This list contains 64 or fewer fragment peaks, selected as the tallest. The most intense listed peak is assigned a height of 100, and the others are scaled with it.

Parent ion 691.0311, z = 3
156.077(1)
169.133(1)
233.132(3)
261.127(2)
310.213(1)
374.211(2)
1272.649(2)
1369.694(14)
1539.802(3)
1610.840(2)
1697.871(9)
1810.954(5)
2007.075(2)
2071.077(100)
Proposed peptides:
#1 M[Oxidation]LISAGLPPLKASHSAHSTH	very likely
Share of listed intensity explained: 98%; Bonds covered: 7 of 19; Source protein: ATP-dependent RNA helicase DHX15 (DHX15, O43143); Residues: 68-87; Organism: Homo sapiens; Observed mass: 2070.071 Da; Residues the ladder does not order: M1-L2, G6-L7, P9-T19
Fragment matches: 156.08 y1 | 233.13 a2 | 261.13 b2 | 310.21 b3-CH4SO | 374.21 b3 | 1272.65 y12 | 1369.69 y13 | 1539.80 y15 | 1610.84 y16 | 1697.87 y17 | 1810.95 y18 | 2071.08 precursor

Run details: In terms of species, the sample is from Homo sapiens. Sample conditions: run type: fraction series; strain: SK-N-MC expressing HLA-A*02:01; material: cells; health: Ewing sarcoma; treatment: untreated; extract: HLA class I peptides (bb7.2 immunoprecipitation); fraction: 2. Digestion enzyme: none used. Run on Orbitrap Fusion.